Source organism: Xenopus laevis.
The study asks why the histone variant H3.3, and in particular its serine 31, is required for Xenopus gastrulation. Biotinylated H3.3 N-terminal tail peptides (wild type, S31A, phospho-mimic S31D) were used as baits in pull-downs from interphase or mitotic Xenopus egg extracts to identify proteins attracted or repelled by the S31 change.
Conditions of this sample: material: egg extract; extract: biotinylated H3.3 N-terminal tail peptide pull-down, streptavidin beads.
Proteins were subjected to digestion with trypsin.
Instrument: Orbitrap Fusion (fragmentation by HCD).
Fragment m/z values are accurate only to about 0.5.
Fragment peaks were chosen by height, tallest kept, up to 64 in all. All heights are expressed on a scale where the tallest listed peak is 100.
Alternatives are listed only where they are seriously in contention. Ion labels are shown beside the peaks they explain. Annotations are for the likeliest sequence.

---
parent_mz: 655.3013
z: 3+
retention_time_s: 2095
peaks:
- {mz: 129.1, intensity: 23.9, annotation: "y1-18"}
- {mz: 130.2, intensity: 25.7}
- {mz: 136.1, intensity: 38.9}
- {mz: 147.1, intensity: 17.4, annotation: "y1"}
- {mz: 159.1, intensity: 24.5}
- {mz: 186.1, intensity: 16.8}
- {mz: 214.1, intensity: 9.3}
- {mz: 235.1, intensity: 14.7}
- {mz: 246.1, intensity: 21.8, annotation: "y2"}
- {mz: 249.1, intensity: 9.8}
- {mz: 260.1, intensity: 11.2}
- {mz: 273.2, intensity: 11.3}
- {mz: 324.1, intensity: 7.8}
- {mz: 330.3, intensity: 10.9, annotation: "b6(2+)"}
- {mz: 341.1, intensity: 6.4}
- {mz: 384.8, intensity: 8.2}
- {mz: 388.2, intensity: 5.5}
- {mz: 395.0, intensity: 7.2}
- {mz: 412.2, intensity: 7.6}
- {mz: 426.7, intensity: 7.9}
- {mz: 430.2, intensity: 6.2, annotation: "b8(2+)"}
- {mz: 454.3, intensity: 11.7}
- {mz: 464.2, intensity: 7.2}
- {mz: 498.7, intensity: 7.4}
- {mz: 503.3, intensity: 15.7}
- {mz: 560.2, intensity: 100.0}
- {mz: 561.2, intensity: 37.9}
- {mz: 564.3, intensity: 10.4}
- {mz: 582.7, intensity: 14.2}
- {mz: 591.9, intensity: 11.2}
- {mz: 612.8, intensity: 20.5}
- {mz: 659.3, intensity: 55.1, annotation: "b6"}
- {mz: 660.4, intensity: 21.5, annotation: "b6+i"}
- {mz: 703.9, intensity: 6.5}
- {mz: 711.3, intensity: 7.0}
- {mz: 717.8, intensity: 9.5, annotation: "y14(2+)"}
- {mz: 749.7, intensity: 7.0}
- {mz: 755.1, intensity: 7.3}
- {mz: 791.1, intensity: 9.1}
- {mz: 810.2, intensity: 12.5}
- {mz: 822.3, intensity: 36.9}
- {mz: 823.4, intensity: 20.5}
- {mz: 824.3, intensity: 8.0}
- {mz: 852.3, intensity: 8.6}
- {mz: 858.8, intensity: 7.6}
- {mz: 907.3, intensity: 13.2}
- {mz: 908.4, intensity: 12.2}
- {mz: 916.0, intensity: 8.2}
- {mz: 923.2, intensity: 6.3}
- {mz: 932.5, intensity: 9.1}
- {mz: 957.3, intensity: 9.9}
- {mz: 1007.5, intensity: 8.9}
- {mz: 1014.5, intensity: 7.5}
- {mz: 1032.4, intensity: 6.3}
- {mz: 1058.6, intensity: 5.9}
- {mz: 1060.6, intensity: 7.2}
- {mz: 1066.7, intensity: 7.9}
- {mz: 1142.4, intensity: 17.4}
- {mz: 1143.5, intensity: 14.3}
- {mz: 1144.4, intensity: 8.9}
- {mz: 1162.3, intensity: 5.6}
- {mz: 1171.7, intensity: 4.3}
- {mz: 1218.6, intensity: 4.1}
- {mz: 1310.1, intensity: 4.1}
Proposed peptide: EQGESKEAGPTGCEEVSVK
Probability correct: 55%
Could also be: none found